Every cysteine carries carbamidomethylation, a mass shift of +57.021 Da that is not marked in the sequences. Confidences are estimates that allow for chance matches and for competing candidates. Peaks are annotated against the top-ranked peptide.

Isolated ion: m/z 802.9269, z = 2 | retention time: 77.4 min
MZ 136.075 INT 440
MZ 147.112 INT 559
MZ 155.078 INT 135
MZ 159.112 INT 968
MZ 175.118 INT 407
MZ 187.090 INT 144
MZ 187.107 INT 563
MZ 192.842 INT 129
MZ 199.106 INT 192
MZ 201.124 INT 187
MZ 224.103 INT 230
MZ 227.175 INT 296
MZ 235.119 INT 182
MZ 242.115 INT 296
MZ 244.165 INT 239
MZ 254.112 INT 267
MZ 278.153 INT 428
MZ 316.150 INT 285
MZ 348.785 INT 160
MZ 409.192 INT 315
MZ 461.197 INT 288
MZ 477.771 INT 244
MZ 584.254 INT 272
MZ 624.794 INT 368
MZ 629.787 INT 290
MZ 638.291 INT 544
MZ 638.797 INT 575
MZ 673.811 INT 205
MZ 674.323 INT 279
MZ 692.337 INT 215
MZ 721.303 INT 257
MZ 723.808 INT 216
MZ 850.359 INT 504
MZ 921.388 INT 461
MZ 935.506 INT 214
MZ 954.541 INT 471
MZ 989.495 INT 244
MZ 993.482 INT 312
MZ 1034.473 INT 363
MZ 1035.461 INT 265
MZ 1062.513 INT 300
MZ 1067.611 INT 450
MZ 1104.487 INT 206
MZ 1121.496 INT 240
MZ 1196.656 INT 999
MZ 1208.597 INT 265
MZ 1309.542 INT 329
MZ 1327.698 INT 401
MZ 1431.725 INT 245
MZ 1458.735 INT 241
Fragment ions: 147.112 -> y1 +K; 278.153 -> y2 +M; 409.192 -> y3 +M; 1062.513 -> y9; 201.124 -> b2 +LS; 954.541 -> b9; 477.771 -> b9(2+); 1067.611 -> b10 +L; 1196.656 -> b11 +E; 1327.698 -> b12 +M; 1458.735 -> b13 +M
Rank 1: LSSVRPTNVLEMMK - confident
Molecular formula: C68H121N19O21S2 | Explained intensity: 28% | Bond coverage: 7 of 13 | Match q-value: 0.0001 | Measured neutral mass: 1603.839 Da

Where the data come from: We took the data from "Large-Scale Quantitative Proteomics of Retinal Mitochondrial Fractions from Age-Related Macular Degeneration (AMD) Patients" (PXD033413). Derived from Homo sapiens. The sample: material: retinal pigment epithelium, organelle-enriched fraction; clinical group: early AMD (Minnesota Grading System stage 2). The protein sample was treated with trypsin for digestion. Run on Orbitrap Fusion Lumos.